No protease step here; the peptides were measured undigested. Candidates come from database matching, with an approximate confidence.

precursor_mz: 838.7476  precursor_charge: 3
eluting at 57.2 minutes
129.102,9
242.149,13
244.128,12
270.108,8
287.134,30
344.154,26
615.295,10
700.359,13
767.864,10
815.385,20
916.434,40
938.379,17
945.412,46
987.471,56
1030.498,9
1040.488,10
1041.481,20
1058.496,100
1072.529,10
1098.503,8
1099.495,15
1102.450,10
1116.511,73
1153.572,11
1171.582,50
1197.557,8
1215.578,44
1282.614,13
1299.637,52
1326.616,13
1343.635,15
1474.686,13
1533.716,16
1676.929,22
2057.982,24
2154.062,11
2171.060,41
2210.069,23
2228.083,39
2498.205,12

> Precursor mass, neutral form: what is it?
2513.221 Da, from (m/z − 1.00728) × 3.

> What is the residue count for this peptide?
23 residues in total.

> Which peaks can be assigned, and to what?
287.134 y(3) +PNG
344.154 y(4) +G
700.359 y(7) +KDL
815.385 y(8) +D
916.434 y(9) +T
987.471 y(10) +A
1116.511 y(11) +E
1215.578 y(12) +V
1343.635 y(13) +Q
615.295 b(5)
945.412 b(8) +NSE
1058.496 b(9) +I
1171.582 b(10) +I
1299.637 b(11) +Q
2057.982 b(18)
2171.060 b(19) +L
2228.083 b(20) +G
270.108 y(3)-NH3
1098.503 y(11)-H2O
1099.495 y(11)-NH3
1326.616 y(13)-NH3
1040.488 b(9)-H2O
1153.572 b(10)-H2O
1282.614 b(11)-NH3
2210.069 b(20)-H2O
1030.498 a(9)
242.149 IQ internal
244.128 DK internal

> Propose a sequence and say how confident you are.
* EDKEINSEIIQVEATDKDLGPNG: 99%

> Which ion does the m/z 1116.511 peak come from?
The annotation at m/z 1116.511 is y(11), which stands for the last 11 residues (EATDKDLGPNG), charge 1+.

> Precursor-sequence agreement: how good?
By calculation the m/z is 838.7450, which means an error of +3.0 ppm.

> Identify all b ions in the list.
b5, b8, b9, b10, b11, b18, b19 and b20.

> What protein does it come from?
FAT atypical cadherin 1 (FAT1, A0A3Q1M5W5), residues 833 to 855.